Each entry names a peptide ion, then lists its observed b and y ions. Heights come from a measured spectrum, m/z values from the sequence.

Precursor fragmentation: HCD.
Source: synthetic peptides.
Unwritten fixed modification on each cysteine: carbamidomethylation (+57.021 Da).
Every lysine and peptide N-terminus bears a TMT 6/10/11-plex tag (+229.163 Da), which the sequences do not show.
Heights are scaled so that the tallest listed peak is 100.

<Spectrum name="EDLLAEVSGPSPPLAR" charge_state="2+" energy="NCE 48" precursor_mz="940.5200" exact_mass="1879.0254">
<mz_array>175.12 246.16 359.21 456.29 474.24 553.35 587.32 700.41 737.43 771.45 794.45 881.48 900.49 980.55 999.56 1086.59 1109.59 1143.61 1180.63 1293.72 1406.80</mz_array>
<intensity_array>23 4 18 3 100 15 31 23 2 16 3 3 16 4 3 1 1 1 3 1 2</intensity_array>
<ion>"y1" "y2" "b1" "y4" "b2" "y5" "b3" "b4" "y7" "b5" "y8" "y9" "b6" "y10" "b7" "b8" "y11" "b9" "y12" "y13" "y14"</ion>
</Spectrum>

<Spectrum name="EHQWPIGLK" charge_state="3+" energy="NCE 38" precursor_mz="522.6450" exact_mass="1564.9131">
<mz_array>248.64 312.67 359.21 376.28 378.76 405.71 454.23 489.36 496.27 546.38 624.33 659.47 756.52 810.41</mz_array>
<intensity_array>9 51 33 48 9 16 22 15 69 100 57 25 33 7</intensity_array>
<ion>"b2++" "b3++" "b1" "y1" "y5++" "b4++" "b5++" "y2" "b2" "y3" "b3" "y4" "y5" "b4"</ion>
</Spectrum>

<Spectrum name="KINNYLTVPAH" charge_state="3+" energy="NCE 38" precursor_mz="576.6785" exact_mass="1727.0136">
<mz_array>156.08 227.11 294.22 324.17 350.76 407.78 423.24 464.80 546.33 587.43 602.88 653.40 700.51 702.93 814.56 928.60 1091.66 1204.75</mz_array>
<intensity_array>100 14 4 23 3 9 1 47 65 4 48 42 1 3 1 3 2 2</intensity_array>
<ion>"y1" "y2" "b1++" "y3" "b2++" "b3++" "y4" "b4++" "b5++" "b1" "b6++" "b7++" "b2" "b8++" "b3" "b4" "b5" "b6"</ion>
</Spectrum>

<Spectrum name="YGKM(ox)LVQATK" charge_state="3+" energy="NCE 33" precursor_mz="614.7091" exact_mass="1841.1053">
<mz_array>376.28 477.32 534.32 548.36 583.85 647.88 676.42 775.49</mz_array>
<intensity_array>33 33 67 67 100 33 100 33</intensity_array>
<ion>"y1" "y2" "b5++" "y3" "b6++" "b7++" "y4" "y5"</ion>
</Spectrum>

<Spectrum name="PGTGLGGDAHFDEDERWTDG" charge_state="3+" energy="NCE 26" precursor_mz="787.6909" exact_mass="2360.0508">
<mz_array>191.07 292.11 542.31 546.79 620.32 634.29 655.40 677.83 703.78 712.42 739.30 742.35 763.34 799.87 864.39 878.36 884.47 942.44 955.50 1007.41 1122.43 1269.50 1406.56</mz_array>
<intensity_array>3 2 6 100 28 7 10 40 44 4 79 12 99 70 5 12 83 7 58 15 36 49 6</intensity_array>
<ion>"y2" "y3" "b4" "b10++" "b11++" "y5" "b5" "b12++" "y11++" "b6" "y12++" "b13++" "y6" "b14++" "b15++" "y7" "b8" "b16++" "b9" "y8" "y9" "y10" "y11"</ion>
</Spectrum>

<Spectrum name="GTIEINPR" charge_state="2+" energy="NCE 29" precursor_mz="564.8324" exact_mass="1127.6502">
<mz_array>175.12 272.17 287.19 386.21 388.24 499.30 501.32 628.34 630.37 741.43 743.45 842.47 857.49 954.55</mz_array>
<intensity_array>14 37 10 2 12 73 13 6 100 8 34 11 90 6</intensity_array>
<ion>"y1" "y2" "b1" "y3" "b2" "y4" "b3" "y5" "b4" "y6" "b5" "y7" "b6" "b7"</ion>
</Spectrum>

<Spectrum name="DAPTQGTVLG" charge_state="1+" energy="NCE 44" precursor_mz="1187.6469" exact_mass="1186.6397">
<mz_array>345.20 416.23 513.29 614.33 742.39 799.41 900.46</mz_array>
<intensity_array>100 34 9 5 5 5 1</intensity_array>
<ion>"b1" "b2" "b3" "b4" "b5" "b6" "b7"</ion>
</Spectrum>

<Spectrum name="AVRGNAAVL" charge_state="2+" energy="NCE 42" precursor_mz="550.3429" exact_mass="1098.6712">
<mz_array>132.10 231.17 301.21 302.21 307.20 364.22 399.74 400.24 400.28 435.26 484.80 556.38 700.41 727.44 798.48 799.48 869.52 968.58</mz_array>
<intensity_array>15 20 14 2 4 20 56 17 11 100 26 3 2 5 12 10 25 2</intensity_array>
<ion>"y1" "y2" "b1" "y3" "b4++" "b5++" "b6++" "y8++" "b2" "b7++" "b8++" "b3" "y7" "b5" "b6" "y8" "b7" "b8"</ion>
</Spectrum>